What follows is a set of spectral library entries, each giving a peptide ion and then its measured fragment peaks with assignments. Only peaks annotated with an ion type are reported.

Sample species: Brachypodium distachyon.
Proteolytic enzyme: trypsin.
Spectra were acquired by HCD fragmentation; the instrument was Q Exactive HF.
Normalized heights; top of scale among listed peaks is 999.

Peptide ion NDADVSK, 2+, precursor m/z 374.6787
[634.31:190] = y6,
[519.28:339] = y5,
[448.24:406] = y4,
[333.21:350] = y3,
[302.10:120] = int(DAD),
[234.14:999] = y2,
[230.08:170] = b2,
[216.13:161] = y2-H2O,
[202.08:196] = a2,
[147.11:503] = y1,
[130.09:261] = y1-NH3,
[129.10:717] = y1-H2O
Assignment confidence: 0.99

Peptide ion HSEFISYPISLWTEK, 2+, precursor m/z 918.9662
[1699.84:78] = y14,
[1612.82:78] = y13,
[1483.80:70] = y12,
[1336.71:102] = y11,
[1223.63:238] = y10,
[1136.60:114] = y9,
[973.54:378] = y8,
[909.96:87] = precursor-H2O++,
[864.39:159] = b7,
[846.38:137] = b7-H2O,
[763.40:166] = y6,
[701.32:78] = b6,
[683.31:87] = b6-H2O,
[676.37:80] = y5,
[614.29:205] = b5,
[586.30:124] = a5,
[563.28:273] = y4,
[501.21:275] = b4,
[473.21:102] = a4,
[377.20:255] = y3,
[364.15:74] = int(SEF),
[354.14:217] = b3,
[336.13:85] = b3-H2O,
[276.16:74] = y2,
[258.14:107] = y2-H2O,
[225.10:699] = b2,
[207.09:63] = b2-H2O,
[197.10:75] = a2,
[159.09:192] = imm. W,
[147.11:166] = y1,
[136.08:62] = imm. Y,
[130.09:92] = y1-NH3,
[129.10:212] = y1-H2O,
[120.08:93] = imm. F,
[110.07:999] = imm. H
Assignment confidence: 0.99